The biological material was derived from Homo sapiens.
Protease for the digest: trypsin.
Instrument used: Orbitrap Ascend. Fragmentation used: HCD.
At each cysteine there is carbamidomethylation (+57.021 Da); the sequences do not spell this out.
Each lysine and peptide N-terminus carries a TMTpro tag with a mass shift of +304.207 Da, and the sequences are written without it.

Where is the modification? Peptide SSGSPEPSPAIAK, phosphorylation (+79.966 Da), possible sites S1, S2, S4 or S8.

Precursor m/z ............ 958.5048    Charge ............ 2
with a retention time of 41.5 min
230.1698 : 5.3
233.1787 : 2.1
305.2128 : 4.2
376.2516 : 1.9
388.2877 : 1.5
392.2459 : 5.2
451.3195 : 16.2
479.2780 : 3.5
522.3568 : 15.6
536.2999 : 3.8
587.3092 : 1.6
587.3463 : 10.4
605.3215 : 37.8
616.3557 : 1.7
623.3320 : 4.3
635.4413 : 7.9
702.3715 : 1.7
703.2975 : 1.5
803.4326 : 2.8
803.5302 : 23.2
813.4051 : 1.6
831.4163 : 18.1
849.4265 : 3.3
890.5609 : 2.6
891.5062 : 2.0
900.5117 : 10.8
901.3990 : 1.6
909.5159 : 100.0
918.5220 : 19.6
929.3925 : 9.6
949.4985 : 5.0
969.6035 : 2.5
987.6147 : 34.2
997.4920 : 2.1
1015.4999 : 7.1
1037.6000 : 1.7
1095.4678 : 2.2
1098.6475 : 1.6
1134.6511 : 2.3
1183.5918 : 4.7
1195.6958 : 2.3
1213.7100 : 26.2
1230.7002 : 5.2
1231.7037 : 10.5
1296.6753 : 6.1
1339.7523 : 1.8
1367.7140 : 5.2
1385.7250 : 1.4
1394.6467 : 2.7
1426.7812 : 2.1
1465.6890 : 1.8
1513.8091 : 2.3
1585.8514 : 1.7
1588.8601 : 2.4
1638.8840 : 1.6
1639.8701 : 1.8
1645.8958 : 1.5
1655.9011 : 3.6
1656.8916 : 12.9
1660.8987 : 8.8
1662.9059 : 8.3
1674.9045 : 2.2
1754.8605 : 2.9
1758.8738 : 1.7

The modification sits at S4, so the peptide is SSGS(ph)PEPSPAIAK. Looking at b2 at 479.2780 and b3 at 536.2999, the match is with S4, not with S2. For b1 at 392.2459, b2 at 479.2780 and b3 at 536.2999, S4 gives a match and placement on S1 gives none. b6 at 929.3925, y7 at 987.6147 and y9 at 1213.7100 can be explained by S4 but not by S8.

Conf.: secure
Marked peaks: y1 at 451.3195, y2 at 522.3568, y3 at 635.4413, y5 at 803.5302, y6 at 890.5609, y7 at 987.6147, y9 at 1213.7100, b1 at 392.2459, b2 at 479.2780, b3 at 536.2999, b4 at 703.2975, b6 at 929.3925, b11 at 1394.6467, b12 at 1465.6890, y7-H2O at 969.6035, y8-H2O at 1098.6475, y9-H2O at 1195.6958, y11-H3PO4 at 1339.7523, y12-H3PO4 at 1426.7812, b4-H3PO4 at 605.3215, b5-H3PO4 at 702.3715, b6-H3PO4 at 831.4163, b8-H3PO4 at 1015.4999, b8-H2O at 1095.4678, b10-H3PO4 at 1183.5918, b11-H3PO4 at 1296.6753, b12-H3PO4 at 1367.7140, a6 at 901.3990, parent-H3PO4^2+ at 909.5159, parent-H2O^2+ at 949.4985, whole tag at 305.2128